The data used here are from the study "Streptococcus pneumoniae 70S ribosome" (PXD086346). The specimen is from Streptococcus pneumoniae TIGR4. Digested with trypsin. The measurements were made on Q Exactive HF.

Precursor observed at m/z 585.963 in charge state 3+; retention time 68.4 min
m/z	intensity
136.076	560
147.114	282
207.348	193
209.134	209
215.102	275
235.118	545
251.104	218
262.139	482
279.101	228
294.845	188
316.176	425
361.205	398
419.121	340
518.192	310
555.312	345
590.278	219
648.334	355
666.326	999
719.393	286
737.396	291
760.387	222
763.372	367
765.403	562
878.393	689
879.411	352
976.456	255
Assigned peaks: 666.326 (b6); 878.393 (y8); 765.403 (b7); 235.118 (b2); 262.139 (y2); 316.176 (b3-H2O); 361.205 (y3); 763.372 (y7); 648.334 (b6-H2O); 419.121 (DGMD internal); 147.114 (y1); 215.102 (DV internal)
Best match: HPVFGQVIDGMDVVDK
Assignment confidence: 99%
Modified residues: none
Formula: C78H122N20O24S
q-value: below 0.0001
Protein: Peptidyl-prolyl cis-trans isomerase (SP_0771, A0A0H2UPH6)
Organism: Streptococcus pneumoniae
Precursor neutral mass: 1754.867 Da
Stretches of unproven order: H1-P2, V3-Q6, G10-V13